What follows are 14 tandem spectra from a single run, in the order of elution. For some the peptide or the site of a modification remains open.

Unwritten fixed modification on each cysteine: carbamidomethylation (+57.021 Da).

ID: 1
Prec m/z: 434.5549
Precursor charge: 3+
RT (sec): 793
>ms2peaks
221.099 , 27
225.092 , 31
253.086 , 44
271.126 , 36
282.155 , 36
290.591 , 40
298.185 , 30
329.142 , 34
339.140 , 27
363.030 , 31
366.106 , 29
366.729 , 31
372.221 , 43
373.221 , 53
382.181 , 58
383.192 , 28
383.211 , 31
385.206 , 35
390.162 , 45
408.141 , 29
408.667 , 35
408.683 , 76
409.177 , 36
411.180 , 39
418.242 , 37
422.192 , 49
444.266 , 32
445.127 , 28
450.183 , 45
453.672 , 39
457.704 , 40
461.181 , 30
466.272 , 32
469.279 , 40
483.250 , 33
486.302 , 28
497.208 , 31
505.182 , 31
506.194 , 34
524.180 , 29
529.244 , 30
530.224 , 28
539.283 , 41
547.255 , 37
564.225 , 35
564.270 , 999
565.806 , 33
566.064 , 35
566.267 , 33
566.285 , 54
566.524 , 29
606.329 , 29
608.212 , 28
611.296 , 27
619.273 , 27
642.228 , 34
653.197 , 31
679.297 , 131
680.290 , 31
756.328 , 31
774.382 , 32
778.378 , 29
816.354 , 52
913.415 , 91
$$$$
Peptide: KLFPHDPYER (prob. 90%)
Mods: none; Molecular formula: C61H88N16O16; Explained intensity: 48%
Peak annotations: 564.270 = y4; 679.297 = y5; 913.415 = y7; 408.683 = y6(2+); 382.181 = internal-FPH; 816.354 = y6; 390.162 = internal-PYE; 372.221 = b3-NH3; 469.279 = b4-NH3; 497.208 = internal-FPHD; 606.329 = b5-NH3; 486.302 = b4

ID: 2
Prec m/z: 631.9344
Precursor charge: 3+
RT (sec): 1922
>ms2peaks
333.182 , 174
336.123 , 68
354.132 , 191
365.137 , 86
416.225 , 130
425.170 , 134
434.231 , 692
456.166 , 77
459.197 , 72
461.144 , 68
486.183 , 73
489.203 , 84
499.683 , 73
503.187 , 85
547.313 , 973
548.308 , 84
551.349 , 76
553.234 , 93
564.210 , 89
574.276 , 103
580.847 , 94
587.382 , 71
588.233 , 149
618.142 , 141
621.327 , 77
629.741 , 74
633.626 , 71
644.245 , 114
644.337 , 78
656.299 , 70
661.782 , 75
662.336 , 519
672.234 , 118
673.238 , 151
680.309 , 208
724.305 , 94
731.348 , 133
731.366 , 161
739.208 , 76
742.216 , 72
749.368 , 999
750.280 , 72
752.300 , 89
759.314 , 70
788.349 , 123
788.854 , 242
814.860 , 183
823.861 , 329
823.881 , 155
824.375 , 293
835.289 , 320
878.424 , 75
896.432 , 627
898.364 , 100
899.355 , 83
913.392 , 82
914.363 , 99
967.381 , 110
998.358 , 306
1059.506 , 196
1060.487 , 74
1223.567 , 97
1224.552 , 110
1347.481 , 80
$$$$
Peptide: SCATDHYYFSDLTTGR (prob. 99%)
Mods: only the fixed ones; Molecular formula: C81H116N22O29S; Explained intensity: 59%
Peak annotations: 749.368 = y7; 547.313 = y5; 434.231 = y4; 896.432 = y8; 662.336 = y6; 835.289 = b7; 998.358 = b8; 680.309 = y11(2+); 1059.506 = y9; 814.860 = y14-H2O(2+); 333.182 = y3; 731.366 = y7-H2O; 823.881 = y14(2+); 425.170 = internal-ATDH; 416.225 = y4-H2O; 788.349 = y13(2+); 672.234 = b6; 564.210 = b9-H2O(2+); 1347.481 = b11; 644.337 = y6-H2O; 878.424 = y8-H2O; 499.683 = b8(2+)

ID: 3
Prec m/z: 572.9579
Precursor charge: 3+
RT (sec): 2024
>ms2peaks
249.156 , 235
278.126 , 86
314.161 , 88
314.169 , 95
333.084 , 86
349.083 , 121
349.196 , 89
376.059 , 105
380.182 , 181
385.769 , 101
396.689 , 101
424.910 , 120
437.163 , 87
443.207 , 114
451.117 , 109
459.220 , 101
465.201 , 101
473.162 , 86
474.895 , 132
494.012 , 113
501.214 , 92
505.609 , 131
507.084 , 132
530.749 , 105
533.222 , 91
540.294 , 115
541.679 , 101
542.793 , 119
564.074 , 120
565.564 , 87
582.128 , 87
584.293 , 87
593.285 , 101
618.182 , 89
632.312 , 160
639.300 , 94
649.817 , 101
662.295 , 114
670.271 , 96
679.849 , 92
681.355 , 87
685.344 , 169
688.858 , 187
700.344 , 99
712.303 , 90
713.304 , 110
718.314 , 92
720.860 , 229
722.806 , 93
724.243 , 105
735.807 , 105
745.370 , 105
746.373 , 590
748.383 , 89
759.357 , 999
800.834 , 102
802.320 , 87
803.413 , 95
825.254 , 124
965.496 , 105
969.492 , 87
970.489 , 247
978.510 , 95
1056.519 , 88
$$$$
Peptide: YLAALESPIPEDKDR (prob. 90%)
Mods: none; Molecular formula: C76H121N19O26; Explained intensity: 29%
Peak annotations: 759.357 = y6; 249.156 = a2; 720.860 = y13(2+); 380.182 = y6(2+); 685.344 = y12(2+); 662.295 = y5; 649.817 = y11(2+); 593.285 = y10(2+); 314.169 = internal-ALE; 748.383 = b7; 1056.519 = y9; 969.492 = y8

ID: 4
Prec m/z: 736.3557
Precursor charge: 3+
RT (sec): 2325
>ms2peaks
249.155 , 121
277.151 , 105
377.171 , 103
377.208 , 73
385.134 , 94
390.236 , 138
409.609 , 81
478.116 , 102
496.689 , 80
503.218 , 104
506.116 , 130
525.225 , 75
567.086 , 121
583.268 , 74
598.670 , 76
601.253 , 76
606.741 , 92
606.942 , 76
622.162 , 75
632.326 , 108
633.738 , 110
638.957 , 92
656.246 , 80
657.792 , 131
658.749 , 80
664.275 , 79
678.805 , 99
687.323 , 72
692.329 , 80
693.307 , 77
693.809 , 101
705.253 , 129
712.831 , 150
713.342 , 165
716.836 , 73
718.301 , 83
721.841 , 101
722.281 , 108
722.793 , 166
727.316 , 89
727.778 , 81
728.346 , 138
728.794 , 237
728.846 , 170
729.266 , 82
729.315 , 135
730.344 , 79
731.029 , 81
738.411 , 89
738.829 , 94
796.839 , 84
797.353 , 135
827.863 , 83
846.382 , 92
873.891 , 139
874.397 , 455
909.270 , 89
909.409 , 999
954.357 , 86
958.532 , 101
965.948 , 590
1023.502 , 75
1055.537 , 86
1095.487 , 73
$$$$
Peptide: YLIAGVNYGGHVTDDWDRR (prob. 90%)
Mods: none; Molecular formula: C98H143N29O30; Explained intensity: 30%
Peak annotations: 909.409 = y16(2+); 965.948 = y17(2+); 873.891 = y15(2+); 390.236 = b3; 249.155 = a2; 632.326 = y4; 277.151 = b2; 721.841 = b14-H2O(2+); 738.829 = y12(2+); 730.344 = prec-H2O(3+)

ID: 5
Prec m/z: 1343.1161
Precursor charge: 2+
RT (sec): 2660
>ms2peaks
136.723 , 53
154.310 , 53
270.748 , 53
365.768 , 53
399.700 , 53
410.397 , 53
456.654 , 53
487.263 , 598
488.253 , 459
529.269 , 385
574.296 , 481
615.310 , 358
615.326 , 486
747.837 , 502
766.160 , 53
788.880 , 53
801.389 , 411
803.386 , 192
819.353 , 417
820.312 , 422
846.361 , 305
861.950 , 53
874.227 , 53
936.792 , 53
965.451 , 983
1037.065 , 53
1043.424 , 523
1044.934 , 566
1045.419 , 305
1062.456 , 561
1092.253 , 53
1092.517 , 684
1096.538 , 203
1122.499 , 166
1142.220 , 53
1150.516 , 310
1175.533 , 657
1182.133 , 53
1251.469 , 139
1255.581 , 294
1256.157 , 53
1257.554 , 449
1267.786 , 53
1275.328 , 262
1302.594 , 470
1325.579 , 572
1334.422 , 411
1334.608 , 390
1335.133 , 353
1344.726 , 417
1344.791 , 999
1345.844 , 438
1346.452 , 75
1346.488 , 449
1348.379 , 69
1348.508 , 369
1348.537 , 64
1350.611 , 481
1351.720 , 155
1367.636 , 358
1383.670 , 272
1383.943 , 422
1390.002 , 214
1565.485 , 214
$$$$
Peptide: LLCQDSESQIQQYQYWQSPQR (prob. 90%)
Mods: only the fixed ones; Molecular formula: C116H173N33O39S; Explained intensity: 23%
Peak annotations: 1092.517 = y8; 487.263 = y4; 747.837 = y11-NH3(2+); 615.326 = y5; 1302.594 = b11; 801.389 = y6; 1334.608 = prec-NH3(2+); 846.361 = b7; 1255.581 = y9; 1383.670 = y10

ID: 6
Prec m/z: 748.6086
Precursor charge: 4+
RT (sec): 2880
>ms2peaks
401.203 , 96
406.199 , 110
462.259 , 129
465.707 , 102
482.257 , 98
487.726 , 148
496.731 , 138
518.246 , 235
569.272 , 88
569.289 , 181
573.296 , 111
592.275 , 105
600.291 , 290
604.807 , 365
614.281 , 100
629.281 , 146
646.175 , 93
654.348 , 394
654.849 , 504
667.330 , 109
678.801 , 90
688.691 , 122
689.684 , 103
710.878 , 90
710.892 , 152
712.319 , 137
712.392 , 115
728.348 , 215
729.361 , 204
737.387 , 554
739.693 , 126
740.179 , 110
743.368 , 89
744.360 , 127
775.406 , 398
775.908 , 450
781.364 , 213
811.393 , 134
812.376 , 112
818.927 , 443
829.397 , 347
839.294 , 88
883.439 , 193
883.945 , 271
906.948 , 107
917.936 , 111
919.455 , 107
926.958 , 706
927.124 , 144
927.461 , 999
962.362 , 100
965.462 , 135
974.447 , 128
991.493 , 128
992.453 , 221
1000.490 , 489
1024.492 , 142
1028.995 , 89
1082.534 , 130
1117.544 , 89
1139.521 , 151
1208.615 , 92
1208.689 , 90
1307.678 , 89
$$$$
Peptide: VDKEQQTYFSESEIVAISRPDSSFTK (prob. 99%)
Mods: none; Molecular formula: C131H203N33O47; Explained intensity: 68%
Peak annotations: 927.461 = y17(2+) isotope; 926.958 = y17(2+); 654.849 = y12(2+) isotope; 1000.490 = y18(2+); 775.908 = y14(2+) isotope; 818.927 = y15(2+); 775.406 = y14(2+); 654.348 = y12(2+); 604.807 = y11(2+); 829.397 = b7; 600.291 = b5; 883.945 = y16(2+) isotope; 992.453 = b8; 728.348 = b6; 781.364 = y7; 883.439 = y16(2+); 569.289 = y5; 710.892 = y13(2+); 1139.521 = b9; 487.726 = b8-H2O(2+); 1024.492 = y9; 496.731 = b8(2+); 811.393 = b7-H2O; 974.447 = b8-H2O; 991.493 = y18-H2O(2+); 744.360 = prec-NH3(4+); 812.376 = b7-NH3; 406.199 = b7-H2O(2+); 667.330 = y18(3+); 919.455 = y8-H2O; 482.257 = y4; 1208.615 = y11; 1307.678 = y12

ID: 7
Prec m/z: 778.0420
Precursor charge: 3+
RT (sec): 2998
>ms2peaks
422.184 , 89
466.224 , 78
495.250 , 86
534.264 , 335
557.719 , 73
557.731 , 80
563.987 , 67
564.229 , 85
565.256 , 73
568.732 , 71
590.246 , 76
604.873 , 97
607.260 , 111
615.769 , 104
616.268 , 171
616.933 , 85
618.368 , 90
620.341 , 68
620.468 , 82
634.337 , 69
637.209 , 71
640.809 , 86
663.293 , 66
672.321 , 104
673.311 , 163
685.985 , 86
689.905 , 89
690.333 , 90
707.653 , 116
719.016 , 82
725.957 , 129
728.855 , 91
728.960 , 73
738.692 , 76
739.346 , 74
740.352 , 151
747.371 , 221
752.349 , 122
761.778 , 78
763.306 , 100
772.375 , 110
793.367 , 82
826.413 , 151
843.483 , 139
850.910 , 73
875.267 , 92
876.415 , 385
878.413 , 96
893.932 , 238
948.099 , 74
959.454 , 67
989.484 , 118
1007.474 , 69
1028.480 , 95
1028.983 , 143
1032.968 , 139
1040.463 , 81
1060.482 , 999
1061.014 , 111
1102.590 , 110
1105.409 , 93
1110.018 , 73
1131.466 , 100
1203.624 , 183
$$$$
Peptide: LVGM(+15.99)ENSSSHATLIENVLMDR (prob. 90%)
Mods: oxidation on M4; Molecular formula: C96H162N28O35S2; Explained intensity: 47%
Peak annotations: 1060.482 = y19(2+); 876.415 = y7; 534.264 = y4; 893.932 = y16(2+); 747.371 = y6; 1203.624 = y10; 1028.983 = y19-CH4SO(2+) isotope; 989.484 = y8; 607.260 = b12-NH3(2+); 1102.590 = y9; 772.375 = prec-NH3(3+); 615.769 = b12(2+); 672.321 = b13(2+); 1028.480 = y19-CH4SO(2+); 728.855 = b14(2+); 495.250 = y8(2+); 793.367 = b15(2+); 565.256 = b11(2+); 1110.018 = y20(2+); 663.293 = b13-H2O(2+)

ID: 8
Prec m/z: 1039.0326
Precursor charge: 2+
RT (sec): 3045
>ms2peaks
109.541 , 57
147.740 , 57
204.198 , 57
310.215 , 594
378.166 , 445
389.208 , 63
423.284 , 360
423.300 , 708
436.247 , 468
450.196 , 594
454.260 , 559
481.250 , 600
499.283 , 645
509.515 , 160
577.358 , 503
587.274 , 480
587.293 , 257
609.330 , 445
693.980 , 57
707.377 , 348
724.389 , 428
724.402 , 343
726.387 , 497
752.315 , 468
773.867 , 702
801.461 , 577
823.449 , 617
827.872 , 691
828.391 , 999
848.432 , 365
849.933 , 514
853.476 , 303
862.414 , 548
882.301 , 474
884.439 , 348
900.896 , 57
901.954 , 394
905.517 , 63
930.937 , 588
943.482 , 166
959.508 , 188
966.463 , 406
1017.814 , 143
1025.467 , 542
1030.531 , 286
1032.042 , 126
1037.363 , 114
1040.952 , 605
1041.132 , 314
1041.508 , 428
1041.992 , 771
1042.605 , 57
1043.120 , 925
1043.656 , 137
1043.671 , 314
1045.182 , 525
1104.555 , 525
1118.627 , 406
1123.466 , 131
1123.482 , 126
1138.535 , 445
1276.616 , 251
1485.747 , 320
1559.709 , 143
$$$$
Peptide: LPVIPGSHAVFYTTNFGEK (prob. 60%)
Peak annotations: 423.300 = b4; 310.215 = b3; 801.461 = b8; 1118.627 = b11; 884.439 = y16(2+); 1030.531 = prec-NH3(2+); 1276.616 = y11

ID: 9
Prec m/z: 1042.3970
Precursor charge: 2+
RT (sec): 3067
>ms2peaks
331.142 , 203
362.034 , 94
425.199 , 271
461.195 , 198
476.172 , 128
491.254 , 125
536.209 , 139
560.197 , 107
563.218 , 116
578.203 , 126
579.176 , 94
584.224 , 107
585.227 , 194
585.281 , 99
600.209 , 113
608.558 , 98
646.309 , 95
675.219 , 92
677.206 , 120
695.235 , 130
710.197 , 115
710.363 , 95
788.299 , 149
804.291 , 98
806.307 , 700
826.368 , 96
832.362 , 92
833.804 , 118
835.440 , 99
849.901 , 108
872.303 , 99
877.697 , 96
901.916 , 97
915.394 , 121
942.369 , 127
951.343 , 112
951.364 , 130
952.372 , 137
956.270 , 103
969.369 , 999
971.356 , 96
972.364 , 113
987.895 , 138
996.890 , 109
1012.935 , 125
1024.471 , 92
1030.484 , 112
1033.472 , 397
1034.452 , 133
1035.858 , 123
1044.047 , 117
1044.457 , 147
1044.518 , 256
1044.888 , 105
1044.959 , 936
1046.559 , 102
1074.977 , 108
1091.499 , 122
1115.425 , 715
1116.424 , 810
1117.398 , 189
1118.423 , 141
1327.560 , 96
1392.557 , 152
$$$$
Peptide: SCGLCDLYPCCLCDYK (prob. 90%)
Mods: only the fixed ones; Molecular formula: C85H130N22O29S5; Explained intensity: 40%
Peak annotations: 969.369 = b8; 1116.424 = y8 isotope; 1115.425 = y8; 806.307 = b7; 425.199 = y3; 331.142 = internal-CGL; 585.227 = y4; 788.299 = b7-H2O; 952.372 = b8-H2O isotope; 951.364 = b8-H2O; 578.203 = b5; 833.804 = y12(2+); 560.197 = b5-H2O; 675.219 = b6-H2O

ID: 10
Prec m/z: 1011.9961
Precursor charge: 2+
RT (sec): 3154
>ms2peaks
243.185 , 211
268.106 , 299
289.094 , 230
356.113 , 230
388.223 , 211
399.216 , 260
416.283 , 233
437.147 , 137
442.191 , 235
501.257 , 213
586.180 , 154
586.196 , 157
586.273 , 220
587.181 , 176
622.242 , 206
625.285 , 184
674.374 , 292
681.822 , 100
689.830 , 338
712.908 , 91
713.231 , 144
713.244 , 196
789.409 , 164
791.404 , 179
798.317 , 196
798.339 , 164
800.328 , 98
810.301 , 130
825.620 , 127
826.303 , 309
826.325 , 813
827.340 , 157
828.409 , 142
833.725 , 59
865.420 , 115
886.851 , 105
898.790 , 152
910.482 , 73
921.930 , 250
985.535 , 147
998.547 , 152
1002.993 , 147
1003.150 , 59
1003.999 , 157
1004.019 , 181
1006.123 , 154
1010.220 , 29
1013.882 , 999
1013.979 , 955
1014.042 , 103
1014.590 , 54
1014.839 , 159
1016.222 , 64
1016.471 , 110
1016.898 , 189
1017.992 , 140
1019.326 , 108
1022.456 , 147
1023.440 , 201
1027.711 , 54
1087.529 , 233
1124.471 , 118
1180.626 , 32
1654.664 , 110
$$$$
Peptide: (+42.01)-MNHCQLPVVIDNGSGVIK (prob. 90%)
Mods: acetylation on the N-terminus; Molecular formula: C86H143N25O27S2; Explained intensity: 18%
Peak annotations: 826.325 = b6; 674.374 = y7; 416.283 = y4; 713.244 = b5; 791.404 = y15-NH3(2+); 789.409 = y8; 1002.993 = prec-H2O(2+); 1022.456 = b8; 1180.626 = y12-NH3

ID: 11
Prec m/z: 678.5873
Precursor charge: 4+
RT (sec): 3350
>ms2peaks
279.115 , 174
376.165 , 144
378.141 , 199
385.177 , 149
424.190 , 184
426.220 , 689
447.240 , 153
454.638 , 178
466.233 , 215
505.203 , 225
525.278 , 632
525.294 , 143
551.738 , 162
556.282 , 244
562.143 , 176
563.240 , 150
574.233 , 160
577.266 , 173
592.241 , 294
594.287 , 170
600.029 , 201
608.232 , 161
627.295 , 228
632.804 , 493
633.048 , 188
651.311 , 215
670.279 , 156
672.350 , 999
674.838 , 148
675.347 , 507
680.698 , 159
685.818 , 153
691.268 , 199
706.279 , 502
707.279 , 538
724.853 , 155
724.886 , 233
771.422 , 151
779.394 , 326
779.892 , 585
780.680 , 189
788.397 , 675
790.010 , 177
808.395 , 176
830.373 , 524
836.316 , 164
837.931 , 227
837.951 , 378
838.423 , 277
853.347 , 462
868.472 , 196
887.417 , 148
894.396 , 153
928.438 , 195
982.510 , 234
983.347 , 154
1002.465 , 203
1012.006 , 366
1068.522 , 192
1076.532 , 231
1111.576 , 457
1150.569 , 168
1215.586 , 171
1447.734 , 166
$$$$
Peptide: ALPMFESNFVQVTHQGGPVFVNHR (prob. 99%)
Mods: none; Molecular formula: C123H183N35O33S; Explained intensity: 38%
Peak annotations: 672.350 = y5; 426.220 = y3; 788.397 = y14(2+); 779.892 = y14-NH3(2+); 706.279 = internal-PMFESN; 837.951 = y15(2+); 1012.006 = y18(2+); 779.394 = y14-H2O(2+); 592.241 = internal-PMFES; 982.510 = y9; 1076.532 = y19(2+); 868.472 = y7; 424.190 = internal-THQG; 1215.586 = y21(2+); 1447.734 = y13; 771.422 = y6; 674.838 = y12(2+); 376.165 = internal-PMF; 525.294 = y4

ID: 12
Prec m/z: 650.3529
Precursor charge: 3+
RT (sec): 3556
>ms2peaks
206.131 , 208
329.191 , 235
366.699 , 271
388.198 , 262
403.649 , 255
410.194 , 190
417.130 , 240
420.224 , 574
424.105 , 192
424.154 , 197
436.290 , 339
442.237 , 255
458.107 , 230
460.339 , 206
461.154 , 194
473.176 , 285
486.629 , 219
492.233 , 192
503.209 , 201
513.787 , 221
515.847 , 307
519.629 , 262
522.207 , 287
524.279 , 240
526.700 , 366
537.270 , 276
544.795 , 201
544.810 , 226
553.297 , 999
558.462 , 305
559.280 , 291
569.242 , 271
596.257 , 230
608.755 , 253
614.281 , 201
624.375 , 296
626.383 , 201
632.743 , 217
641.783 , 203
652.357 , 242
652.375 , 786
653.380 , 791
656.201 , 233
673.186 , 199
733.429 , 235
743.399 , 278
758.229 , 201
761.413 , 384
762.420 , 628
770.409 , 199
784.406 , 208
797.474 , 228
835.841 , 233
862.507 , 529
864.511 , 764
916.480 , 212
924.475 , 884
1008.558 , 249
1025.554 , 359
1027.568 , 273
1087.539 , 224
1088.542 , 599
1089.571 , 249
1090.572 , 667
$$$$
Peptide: KPVGGNVPLYYEVLMAAK (prob. 90%)
Mods: none; Molecular formula: C91H145N21O24S; Explained intensity: 24%
Peak annotations: 924.475 = y8; 652.375 = b7; 420.224 = y4; 862.507 = b9; 761.413 = y7; 624.375 = a7; 743.399 = y7-H2O; 537.270 = internal-PLYY; 366.699 = b8-NH3(2+); 524.279 = internal-PVGGNV; 1087.539 = y9; 784.406 = y14(2+)

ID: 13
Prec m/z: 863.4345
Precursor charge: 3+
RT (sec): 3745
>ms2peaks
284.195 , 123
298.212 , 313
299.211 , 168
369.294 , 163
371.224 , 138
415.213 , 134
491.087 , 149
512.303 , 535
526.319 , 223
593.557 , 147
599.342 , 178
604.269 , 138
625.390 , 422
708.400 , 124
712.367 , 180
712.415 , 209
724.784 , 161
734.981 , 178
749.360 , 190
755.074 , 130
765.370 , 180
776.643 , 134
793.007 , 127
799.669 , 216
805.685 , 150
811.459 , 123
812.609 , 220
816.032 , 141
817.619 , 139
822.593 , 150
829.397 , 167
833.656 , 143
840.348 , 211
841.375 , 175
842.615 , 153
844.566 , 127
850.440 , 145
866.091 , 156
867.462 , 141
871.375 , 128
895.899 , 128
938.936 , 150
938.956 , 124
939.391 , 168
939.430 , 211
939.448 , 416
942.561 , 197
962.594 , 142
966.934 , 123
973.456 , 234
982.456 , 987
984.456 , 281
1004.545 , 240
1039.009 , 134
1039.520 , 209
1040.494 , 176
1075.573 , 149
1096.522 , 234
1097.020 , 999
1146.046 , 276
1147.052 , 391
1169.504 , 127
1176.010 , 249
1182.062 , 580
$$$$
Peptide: LIAVDISPVEGTGSSHFPAYVAAMR (prob. 60%)
Peak annotations: 982.456 = y19(2+); 512.303 = b5; 625.390 = b6; 298.212 = b3; 1146.046 = y22(2+); 973.456 = y19-H2O(2+); 1096.522 = y21(2+); 712.415 = b7; 1039.520 = y20(2+) isotope; 1039.009 = y20(2+); 938.956 = y18(2+); 284.195 = internal-IAV

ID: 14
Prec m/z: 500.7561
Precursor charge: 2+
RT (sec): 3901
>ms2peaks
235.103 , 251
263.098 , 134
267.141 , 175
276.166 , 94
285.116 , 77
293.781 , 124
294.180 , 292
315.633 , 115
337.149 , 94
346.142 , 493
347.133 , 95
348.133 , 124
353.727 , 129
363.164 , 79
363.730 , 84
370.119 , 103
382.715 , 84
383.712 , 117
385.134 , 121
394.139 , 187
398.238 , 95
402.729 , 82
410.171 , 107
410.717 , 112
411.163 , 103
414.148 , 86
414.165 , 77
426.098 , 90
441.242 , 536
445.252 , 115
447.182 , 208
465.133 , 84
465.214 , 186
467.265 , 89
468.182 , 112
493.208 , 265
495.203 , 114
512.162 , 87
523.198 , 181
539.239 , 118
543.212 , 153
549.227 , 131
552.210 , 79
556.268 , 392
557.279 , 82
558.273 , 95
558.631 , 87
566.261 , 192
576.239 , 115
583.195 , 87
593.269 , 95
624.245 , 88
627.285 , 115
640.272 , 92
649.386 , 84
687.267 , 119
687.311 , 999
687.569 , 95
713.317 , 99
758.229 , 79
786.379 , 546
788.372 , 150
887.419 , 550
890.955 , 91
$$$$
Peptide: ITVMDFFK (prob. 99%)
Mods: none; Molecular formula: C48H73N9O12S; Explained intensity: 45%
Peak annotations: 687.311 = y5; 887.419 = y7; 786.379 = y6; 441.242 = y3; 346.142 = internal-VMD; 556.268 = y4; 294.180 = y2; 493.208 = internal-VMDF; 394.139 = internal-MDF; 539.239 = y4-NH3; 445.252 = b4; 410.171 = internal-DFF; 276.166 = y2-H2O

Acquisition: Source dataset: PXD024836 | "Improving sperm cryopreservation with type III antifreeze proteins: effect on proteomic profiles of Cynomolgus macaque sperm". The sample: organism: Macaca fascicularis; material: sperm. Protease for the digest: trypsin. The mass spectrometer was timsTOF Pro.